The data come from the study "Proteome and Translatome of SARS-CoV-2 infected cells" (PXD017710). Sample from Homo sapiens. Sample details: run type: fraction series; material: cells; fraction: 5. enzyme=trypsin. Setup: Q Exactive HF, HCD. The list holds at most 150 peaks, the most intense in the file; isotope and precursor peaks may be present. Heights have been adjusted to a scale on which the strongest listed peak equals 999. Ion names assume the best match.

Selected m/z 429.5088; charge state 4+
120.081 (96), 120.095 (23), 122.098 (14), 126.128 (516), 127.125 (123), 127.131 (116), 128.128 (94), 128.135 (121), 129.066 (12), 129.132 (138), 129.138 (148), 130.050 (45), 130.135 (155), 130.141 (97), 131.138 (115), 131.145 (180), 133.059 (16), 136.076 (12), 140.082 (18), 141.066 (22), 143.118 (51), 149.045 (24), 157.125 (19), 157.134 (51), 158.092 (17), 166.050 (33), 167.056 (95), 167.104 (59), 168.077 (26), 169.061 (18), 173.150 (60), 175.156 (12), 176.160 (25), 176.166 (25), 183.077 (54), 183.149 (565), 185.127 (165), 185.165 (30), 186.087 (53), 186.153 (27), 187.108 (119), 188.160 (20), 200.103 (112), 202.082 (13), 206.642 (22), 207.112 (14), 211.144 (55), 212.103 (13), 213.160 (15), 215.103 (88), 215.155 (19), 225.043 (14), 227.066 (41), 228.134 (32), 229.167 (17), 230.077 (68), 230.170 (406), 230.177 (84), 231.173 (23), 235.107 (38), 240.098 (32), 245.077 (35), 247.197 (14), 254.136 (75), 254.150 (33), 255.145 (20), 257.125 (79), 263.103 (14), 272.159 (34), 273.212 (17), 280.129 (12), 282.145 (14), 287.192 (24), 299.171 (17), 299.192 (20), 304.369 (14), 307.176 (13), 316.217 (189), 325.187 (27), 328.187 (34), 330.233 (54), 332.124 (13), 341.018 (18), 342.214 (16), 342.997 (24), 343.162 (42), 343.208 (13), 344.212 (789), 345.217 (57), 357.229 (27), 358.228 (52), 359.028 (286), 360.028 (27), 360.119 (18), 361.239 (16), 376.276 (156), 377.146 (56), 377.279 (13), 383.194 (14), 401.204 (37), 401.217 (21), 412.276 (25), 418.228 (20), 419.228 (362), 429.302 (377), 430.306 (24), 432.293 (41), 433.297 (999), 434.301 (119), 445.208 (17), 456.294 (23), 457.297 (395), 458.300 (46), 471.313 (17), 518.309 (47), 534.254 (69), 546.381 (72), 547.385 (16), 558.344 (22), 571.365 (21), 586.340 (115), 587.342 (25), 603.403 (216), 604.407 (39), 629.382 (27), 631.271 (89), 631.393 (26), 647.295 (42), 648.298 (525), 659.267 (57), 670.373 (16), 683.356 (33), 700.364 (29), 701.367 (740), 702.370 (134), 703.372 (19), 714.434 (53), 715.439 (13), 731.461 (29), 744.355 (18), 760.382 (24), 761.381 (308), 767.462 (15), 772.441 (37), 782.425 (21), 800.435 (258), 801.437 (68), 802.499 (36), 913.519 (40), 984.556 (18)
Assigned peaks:
376.276 y1 +K[TMT6plex]
433.297 y2 +G
546.381 y3 +I
603.403 y4 +G
731.461 y5 +Q
802.499 y6 +A
344.212 b1 +[TMT6plex]-N
457.297 b2 +I
586.340 b3 +E
701.367 b4 +D
800.435 b5 +V
913.519 b6 +I
984.556 b7 +A
714.434 y5-NH3
683.356 b4-H2O
782.425 b5-H2O
316.217 a1
558.344 a3
772.441 a5
157.134 internal-IA-CO
158.092 internal-QG-CO
185.127 internal-IA
185.165 internal-VI-CO
186.087 internal-QG
187.108 internal-DV-CO
200.103 internal-AQ
213.160 internal-VI
215.103 internal-DV
227.066 internal-ED-H2O
228.134 internal-GIG
245.077 internal-ED
257.125 internal-AQG
299.171 internal-QGI
328.187 internal-DVI
230.170 tag ion
126.128 tag reporter
127.125 tag reporter
127.131 tag reporter
128.128 tag reporter
128.135 tag reporter
129.132 tag reporter
129.138 tag reporter
130.135 tag reporter
130.141 tag reporter
131.138 tag reporter
131.145 tag reporter
231.173 tag ion isotope
345.217 b1 isotope
377.279 y1 isotope
434.301 y2 isotope
458.300 b2 isotope
547.385 y3 isotope
587.342 b3 isotope
604.407 y4 isotope
702.370 b4 isotope
703.372 b4 2nd isotope
715.439 y5-NH3 isotope
801.437 b5 isotope
Ranked matches:
  [TMT6plex]-NIEDVIAQGIGK[TMT6plex] (secure)
PTMs: a TMT 6/10/11-plex tag on the N-terminus and a TMT 6/10/11-plex tag on K12; Molecular formula: C70[13C]8H133N17[15N]2O23; Calculated monoisotopic mass: 1714.0031 Da; Precursor error: +1.8 ppm; Matched intensity: 61%; Cleavages seen: 11 of 11; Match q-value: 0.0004; Taxon: Homo sapiens